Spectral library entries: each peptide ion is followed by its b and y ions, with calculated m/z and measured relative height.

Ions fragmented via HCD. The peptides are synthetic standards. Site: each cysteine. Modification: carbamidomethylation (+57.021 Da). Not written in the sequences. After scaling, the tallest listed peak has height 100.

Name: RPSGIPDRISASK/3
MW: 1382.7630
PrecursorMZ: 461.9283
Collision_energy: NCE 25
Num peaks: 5
147.113 25 y1
331.203 25 y6^2+
575.820 38 b11^2+
614.338 12 y12^2+
619.336 100 b12^2+

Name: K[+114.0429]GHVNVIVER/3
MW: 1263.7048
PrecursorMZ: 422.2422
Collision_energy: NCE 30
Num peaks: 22
175.119 20 y1
202.119 2 y3^2+
219.116 1 b3^2+
258.661 4 y4^2+
268.651 3 b4^2+
300.167 2 b2
304.162 16 y2
325.672 9 b5^2+
375.206 2 b6^2+
403.230 100 y3
437.226 7 b3
483.280 7 y8^2+
511.791 6 y9^2+
516.314 52 y4
536.294 6 b4
615.382 15 y5
650.337 6 b5
729.425 19 y6
749.405 6 b6
828.494 8 y7
965.553 1 y8
1022.574 3 y9

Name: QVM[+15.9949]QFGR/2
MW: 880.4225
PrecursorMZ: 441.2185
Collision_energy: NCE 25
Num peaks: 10
175.119 10 y1
228.134 16 b2
232.140 76 y2
327.655 52 y5^2+
375.170 24 b3
377.189 9 y6^2+
379.209 77 y3
507.267 100 y4
654.303 92 y5
753.371 9 y6

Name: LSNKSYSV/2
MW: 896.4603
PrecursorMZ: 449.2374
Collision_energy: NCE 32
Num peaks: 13
118.086 62 y1
201.123 41 b2
205.118 69 y2
315.166 5 b3
368.182 7 y3
443.261 10 b4
455.214 3 y4
530.293 16 b5
583.309 34 y5
693.357 9 b6
697.352 48 y6
780.389 13 b7
784.384 100 y7

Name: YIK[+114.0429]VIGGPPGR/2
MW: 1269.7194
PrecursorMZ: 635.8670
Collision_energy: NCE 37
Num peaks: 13
175.119 19 y1
277.155 6 b2
329.193 5 y3
426.246 18 y4
483.267 21 y5
519.293 23 b3
520.300 4 b9^2+
540.289 81 y6
618.361 5 b4
653.373 100 y7
752.441 89 y8
942.541 8 b8
994.579 65 y9

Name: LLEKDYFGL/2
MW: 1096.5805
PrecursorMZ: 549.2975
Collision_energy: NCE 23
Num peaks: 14
132.102 15 y1
189.123 37 y2
227.175 40 b2
336.192 5 y3
356.218 4 b3
483.750 6 b8^2+
492.755 5 y8^2+
599.340 2 b5
742.377 12 y6
762.403 10 b6
871.420 100 y7
909.472 38 b7
966.493 26 b8
984.504 19 y8

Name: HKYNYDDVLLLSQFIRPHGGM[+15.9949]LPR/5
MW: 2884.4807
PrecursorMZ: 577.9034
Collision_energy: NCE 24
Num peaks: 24
411.182 33 b6^2+
468.696 44 b7^2+
475.591 6 y12^3+
504.602 44 y13^3+
518.230 44 b8^2+
518.777 11 y9^2+
542.296 56 y14^3+
574.772 83 b9^2+
575.319 39 y10^2+
579.991 72 y15^3+
617.686 78 y16^3+
631.314 61 b10^2+
648.853 72 y11^2+
650.708 11 y17^3+
687.856 11 b11^2+
689.051 22 y18^3+
712.883 44 y12^2+
727.393 17 y19^3+
756.399 100 y13^2+
812.941 39 y14^2+
869.483 11 y15^2+
936.385 11 b7
1035.453 6 b8
1148.537 6 b9

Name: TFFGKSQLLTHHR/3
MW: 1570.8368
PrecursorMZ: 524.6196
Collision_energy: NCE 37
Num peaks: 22
175.119 96 y1
225.122 14 y3^2+
249.123 44 b2
275.646 8 y4^2+
312.178 48 y2
332.188 5 y5^2+
449.237 53 y3
452.759 5 y7^2+
496.275 24 y8^2+
550.284 100 y4
560.323 25 y9^2+
588.833 43 y10^2+
662.368 50 y11^2+
663.369 82 y5
668.340 8 b6
735.902 6 y12^2+
776.453 47 y6
796.399 6 b7
904.511 32 y7
909.483 6 b8
991.543 75 y8
1176.660 5 y10

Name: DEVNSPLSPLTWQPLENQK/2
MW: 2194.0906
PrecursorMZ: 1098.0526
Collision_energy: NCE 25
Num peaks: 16
245.077 8 b2
275.171 8 y2
344.145 17 b3
389.214 17 y3
545.220 33 b5
728.394 100 y6
755.357 8 b7
825.946 50 y14^2+
842.389 25 b8
856.452 25 y7
869.462 25 y15^2+
1042.532 25 y8
1052.526 17 b10
1143.579 17 y9
1353.716 33 y11
1440.748 17 y12

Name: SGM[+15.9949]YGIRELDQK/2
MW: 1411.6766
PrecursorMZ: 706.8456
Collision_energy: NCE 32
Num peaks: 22
145.061 8 b2
147.113 35 y1
275.171 65 y2
292.096 25 b3
390.198 14 y3
455.159 3 b4
503.282 7 y4
512.181 6 b5
561.301 7 y9^2+
569.763 3 b10^2+
632.325 6 y5
634.819 8 y10^2+
663.330 6 y11^2+
781.366 4 b7
788.426 15 y6
901.510 8 y7
910.409 8 b8
958.532 35 y8
1023.493 12 b9
1121.595 24 y9
1138.520 100 b10
1266.578 15 b11